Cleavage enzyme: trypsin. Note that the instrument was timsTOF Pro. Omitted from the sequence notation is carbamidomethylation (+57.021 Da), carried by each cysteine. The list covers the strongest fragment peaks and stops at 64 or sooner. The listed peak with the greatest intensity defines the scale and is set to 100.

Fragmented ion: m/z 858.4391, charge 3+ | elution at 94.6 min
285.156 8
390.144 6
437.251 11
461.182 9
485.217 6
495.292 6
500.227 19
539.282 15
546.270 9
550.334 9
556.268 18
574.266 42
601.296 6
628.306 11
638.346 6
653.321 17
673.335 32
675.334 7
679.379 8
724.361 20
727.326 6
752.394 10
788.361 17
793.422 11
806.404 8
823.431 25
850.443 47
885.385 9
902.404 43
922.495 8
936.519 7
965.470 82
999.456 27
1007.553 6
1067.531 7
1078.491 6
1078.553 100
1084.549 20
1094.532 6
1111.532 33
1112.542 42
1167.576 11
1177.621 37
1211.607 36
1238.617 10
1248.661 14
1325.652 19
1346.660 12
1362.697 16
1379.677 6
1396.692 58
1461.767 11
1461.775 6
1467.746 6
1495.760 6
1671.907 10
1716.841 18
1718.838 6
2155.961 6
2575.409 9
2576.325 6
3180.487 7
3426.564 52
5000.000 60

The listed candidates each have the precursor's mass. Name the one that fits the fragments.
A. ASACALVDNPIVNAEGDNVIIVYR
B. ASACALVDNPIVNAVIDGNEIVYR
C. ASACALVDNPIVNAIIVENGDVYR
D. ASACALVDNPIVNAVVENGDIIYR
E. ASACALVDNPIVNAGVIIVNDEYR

Answer: B, ASACALVDNPIVNAVIDGNEIVYR.

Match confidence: 0.99
Assigned peaks: {"internal VNA": 285.16, "b4": 390.14, "y3": 437.25, "b5": 461.18, "internal PIVNA": 495.29, "a6": 546.27, "y4": 550.33, "b6": 574.27, "b7": 673.34, "y5": 679.38, "b8": 788.36, "y6": 793.42, "y7": 850.44, "b9-NH3": 885.39, "b9": 902.40, "y8": 965.47, "b10": 999.46, "y9": 1078.55, "a11": 1084.55, "b11-H2O": 1094.53, "b11": 1112.54, "y10": 1177.62, "b12": 1211.61, "y11": 1248.66, "b13": 1325.65, "y12": 1362.70, "b14": 1396.69, "y13": 1461.77, "b15": 1495.76, "y15": 1671.91}